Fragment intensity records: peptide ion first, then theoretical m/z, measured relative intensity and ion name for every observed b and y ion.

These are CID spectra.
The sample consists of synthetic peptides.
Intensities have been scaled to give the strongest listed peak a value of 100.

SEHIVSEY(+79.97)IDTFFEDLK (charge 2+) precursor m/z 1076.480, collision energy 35
354.141 17 b3
375.224 2 y3
467.225 22 b4
504.266 5 y4
507.743 2 y8++
566.293 33 b5
651.335 17 y5
653.325 7 b6
782.368 11 b7
793.837 2 y12++
798.403 13 y6
824.850 6 b13++
843.371 2 y13++
899.451 31 y7
946.885 9 b15++
968.442 35 y15++
1003.427 15 b16++
1014.478 34 y8
1025.398 19 b8
1032.964 6 y16++
1127.562 14 y9
1138.482 18 b9
1253.509 19 b10
1354.556 12 b11
1370.592 28 y10
1499.634 10 y11
1501.625 13 b12
1586.666 100 y12
1648.693 9 b13
1685.735 45 y13
1777.736 7 b14
1798.819 10 y14
1892.763 12 b15

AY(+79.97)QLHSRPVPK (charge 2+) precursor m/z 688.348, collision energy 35
244.166 30 y2
315.074 8 b2
343.234 2 y3
390.657 2 b6++
410.743 1 y7++
440.287 26 y4
443.133 29 b3
467.285 4 y8++
468.708 6 b7++
517.234 2 b8++
531.314 18 y9++
556.217 22 b4
566.769 31 b9++
596.388 17 y5
615.295 22 b10++
652.829 13 y10++
683.420 12 y6
693.276 8 b5
780.308 6 b6
820.479 54 y7
933.563 14 y8
936.409 43 b7
1033.462 3 b8
1061.621 3 y9
1132.530 100 b9
1229.583 6 b10

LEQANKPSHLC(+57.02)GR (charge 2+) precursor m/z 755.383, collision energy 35
243.134 2 b2
371.193 4 b3
392.171 6 y3
413.703 1 y7++
442.230 4 b4
477.751 1 y8++
505.255 7 y4
534.772 2 y9++
556.273 5 b5
570.291 5 y10++
634.320 17 y11++
642.314 5 y5
668.327 1 b12++
684.367 3 b6
698.841 5 y12++
729.346 5 y6
826.399 100 y7
868.452 1 b8
954.494 13 y8
1005.511 3 b9
1068.537 11 y9
1118.595 6 b10
1139.574 6 y10
1267.632 1 y11
1278.626 1 b11
1335.647 1 b12

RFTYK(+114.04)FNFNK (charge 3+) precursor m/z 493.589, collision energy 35
147.113 2 y1
261.156 6 y2
304.177 8 b2
335.171 4 y5++
405.224 41 b3
408.224 17 y3
456.240 100 y6++
479.251 13 b6++
522.267 30 y4
536.272 10 b7++
537.772 5 y7++
568.288 38 b4
588.296 2 y8++
609.806 11 b8++
666.828 20 b9++
669.336 59 y5
810.426 5 b5
911.473 2 y6
957.494 1 b6

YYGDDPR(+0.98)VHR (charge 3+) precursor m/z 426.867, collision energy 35
312.178 7 y2
327.134 19 b2
333.196 29 y5++
390.709 12 y6++
411.246 2 y3
448.223 1 y7++
476.733 100 y8++
499.182 1 b4
558.265 16 y9++
614.209 10 b5

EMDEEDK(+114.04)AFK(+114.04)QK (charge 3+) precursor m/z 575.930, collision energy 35
259.158 13 y3++
261.090 8 b2
275.171 24 y2
332.692 55 y4++
368.211 27 y5++
376.117 4 b3
489.280 54 y6++
496.187 2 b7++
505.160 3 b4
517.309 91 y3
531.706 57 b8++
546.793 42 y7++
605.240 4 b9++
611.315 59 y8++
634.202 3 b5
664.378 100 y4
675.836 28 y9++
726.309 6 b10++
733.350 83 y10++
735.415 34 y5
749.229 5 b6
790.338 7 b11++
798.870 9 y11++
991.367 1 b7

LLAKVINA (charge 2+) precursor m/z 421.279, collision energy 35
204.098 11 y2
227.175 43 b2
298.213 3 b3
308.195 12 y6++
317.182 2 y3
364.737 4 y7++
376.755 31 b7++
525.376 2 b5
544.345 5 y5
615.382 100 y6
638.460 17 b6
728.466 4 y7
752.503 7 b7

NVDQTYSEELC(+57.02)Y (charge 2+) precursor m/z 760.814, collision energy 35
329.146 4 b3
342.112 21 y2
455.196 11 y3
457.204 7 b4
558.252 14 b5
584.238 15 y4
713.281 12 y5
721.315 87 b6
800.313 100 y6
808.347 8 b7
937.390 20 b8
963.376 19 y7
1064.424 13 y8
1066.432 19 b9
1179.516 23 b10
1192.483 6 y9
1307.510 2 y10
1339.547 13 b11

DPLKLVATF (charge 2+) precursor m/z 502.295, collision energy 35
166.086 34 y1
213.087 4 b2
267.134 38 y2
326.171 12 b3
338.171 41 y3
396.255 5 y7++
419.755 27 b8++
437.239 7 y4
444.781 8 y8++
454.266 12 b4
550.324 11 y5
567.350 12 b5
666.419 100 b6
678.419 19 y6
737.456 54 b7
791.503 9 y7
838.503 76 b8

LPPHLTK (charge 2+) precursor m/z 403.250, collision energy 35
211.144 23 b2
248.160 2 y2
298.182 11 y5++
346.708 67 y6++
361.245 1 y3
498.303 1 y4
558.340 2 b5
595.356 100 y5
659.388 2 b6
692.409 9 y6

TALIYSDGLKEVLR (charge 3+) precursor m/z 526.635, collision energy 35
173.092 6 b2
286.176 9 b3
399.260 6 b4
407.761 2 y7++
508.790 3 y9++
590.322 29 y10++
646.864 46 y11++
703.406 100 y12++
738.925 3 y13++

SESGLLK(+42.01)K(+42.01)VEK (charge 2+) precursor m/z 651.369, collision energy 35
217.082 11 b2
276.155 16 y2
304.114 6 b3
358.221 1 y5++
361.135 2 b4
375.224 21 y3
379.208 1 b7++
414.763 2 y6++
464.261 1 b8++
471.305 4 y7++
474.219 22 b5
499.816 4 y8++
513.795 1 b9++
543.332 100 y9++
545.329 58 y4
578.316 7 b10++
587.304 39 b6
607.853 5 y10++
715.435 96 y5
757.409 32 b7
828.519 90 y6
927.515 21 b8
941.603 11 y7
998.624 24 y8
1026.583 35 b9
1085.656 39 y9
1155.626 71 b10

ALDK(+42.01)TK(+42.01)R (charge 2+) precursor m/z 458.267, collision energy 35
175.119 14 y1
185.128 25 b2
286.158 6 b5++
300.155 11 b3
308.692 2 y4++
345.224 18 y2
366.206 82 y5++
422.748 15 y6++
446.272 43 y3
470.261 11 b4
571.309 9 b5
616.378 21 y4
731.405 100 y5
741.414 10 b6